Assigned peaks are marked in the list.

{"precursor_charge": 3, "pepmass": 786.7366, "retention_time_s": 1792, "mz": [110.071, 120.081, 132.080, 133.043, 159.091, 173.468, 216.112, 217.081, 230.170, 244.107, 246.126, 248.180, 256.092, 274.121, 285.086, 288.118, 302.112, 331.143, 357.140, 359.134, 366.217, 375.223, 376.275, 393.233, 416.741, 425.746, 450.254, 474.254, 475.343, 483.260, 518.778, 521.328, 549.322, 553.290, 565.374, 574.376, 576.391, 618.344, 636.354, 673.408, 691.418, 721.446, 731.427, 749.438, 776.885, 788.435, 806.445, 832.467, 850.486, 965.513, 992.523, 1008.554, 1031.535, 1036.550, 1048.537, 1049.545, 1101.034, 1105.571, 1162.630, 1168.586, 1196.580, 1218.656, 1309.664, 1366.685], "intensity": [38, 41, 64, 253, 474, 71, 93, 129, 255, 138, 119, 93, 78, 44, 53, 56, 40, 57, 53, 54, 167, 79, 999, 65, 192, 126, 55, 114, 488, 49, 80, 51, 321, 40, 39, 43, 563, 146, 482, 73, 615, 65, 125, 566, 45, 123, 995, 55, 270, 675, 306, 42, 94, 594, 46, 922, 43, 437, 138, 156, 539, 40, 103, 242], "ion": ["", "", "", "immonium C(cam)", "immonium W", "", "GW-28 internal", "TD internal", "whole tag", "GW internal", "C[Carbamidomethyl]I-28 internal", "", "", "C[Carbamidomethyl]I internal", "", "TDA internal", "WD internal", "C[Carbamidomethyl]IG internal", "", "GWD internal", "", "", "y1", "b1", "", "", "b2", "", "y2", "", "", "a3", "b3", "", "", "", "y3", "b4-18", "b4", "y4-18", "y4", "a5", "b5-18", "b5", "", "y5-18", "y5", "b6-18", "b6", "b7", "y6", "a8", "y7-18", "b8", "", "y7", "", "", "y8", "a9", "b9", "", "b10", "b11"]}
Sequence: [TMT6plex]-YGVSITDAC[Carbamidomethyl]IGWDDTVK[TMT6plex], secure, 99%
Molecular formula: C99[13C]8H166N22[15N]2O33S | Theoretical neutral mass: 2357.1979 Da | Precursor mass error: -4.2 ppm | Cleavages seen: 16 of 16 | Source protein: Phospho-2-dehydro-3-deoxyheptonate aldolase (CTHT_0059500, G0SES1) | Residues: 337-353 | Protein's organism: Chaetomium thermophilum

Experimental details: The sample analysed here came from Thermochaetoides thermophila. Sample details: strain: CGMCC 3.17990; material: mycelium; medium: CCM medium; time: 3 days growth; temperature: 30, 50 and 55 °C mixed in one TMT set; fraction: 17. Proteins were subjected to digestion with trypsin. The mass spectrometer used was Q Exactive Plus, with HCD as the fragmentation method.